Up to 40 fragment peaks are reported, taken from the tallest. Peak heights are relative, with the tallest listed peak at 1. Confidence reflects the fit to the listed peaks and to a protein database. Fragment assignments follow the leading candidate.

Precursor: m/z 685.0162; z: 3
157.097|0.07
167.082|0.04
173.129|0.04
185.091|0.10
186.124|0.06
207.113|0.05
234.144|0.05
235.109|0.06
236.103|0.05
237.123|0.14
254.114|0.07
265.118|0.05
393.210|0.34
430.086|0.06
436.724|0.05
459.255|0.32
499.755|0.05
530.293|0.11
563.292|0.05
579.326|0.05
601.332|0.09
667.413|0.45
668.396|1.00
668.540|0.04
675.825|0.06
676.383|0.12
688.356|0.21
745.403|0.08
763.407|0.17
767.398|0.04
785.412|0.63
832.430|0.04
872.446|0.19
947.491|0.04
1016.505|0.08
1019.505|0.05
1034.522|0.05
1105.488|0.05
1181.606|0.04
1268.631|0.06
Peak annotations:
459.255	y4
530.293	y5 +A
601.332	y6 +A
688.356	y7 +S
785.412	y8 +P
393.210	y8^2
872.446	y9 +S
436.724	y9^2
1019.505	y10 +F
185.091	b2 +SP
563.292	b5 +HQL
676.383	b6 +L
763.407	b7 +S
947.491	b9 +PS
1034.522	b10 +S
1181.606	b11 +F
1268.631	b12 +S
767.398	y8-18
167.082	b2-18
745.403	b7-18
1016.505	b10-18
157.097	a2
207.113	internal SF-28
235.109	internal SF
Interpretation: SPHQLLSPSSFSPSAAPSQK
Estimated probability: 0.99
Theoretical neutral mass: 2052.0276 Da
Error: -0.4 ppm
Explained intensity: 58%
Cleavages seen: 12 of 19
Protein match: DNA polymerase alpha subunit B (Pola2, G3IIW2)
Location: 141-160
Organism: Cricetulus griseus

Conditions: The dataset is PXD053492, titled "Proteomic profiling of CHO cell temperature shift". The material is from Cricetulus griseus. Sample details: strain: CHO-K1 (monoclonal antibody producing); material: cells; medium: SFM-II; treatment: temperature shift to 31 °C. Protease used: trypsin. MS instrument: Orbitrap Eclipse | fragmentation: HCD.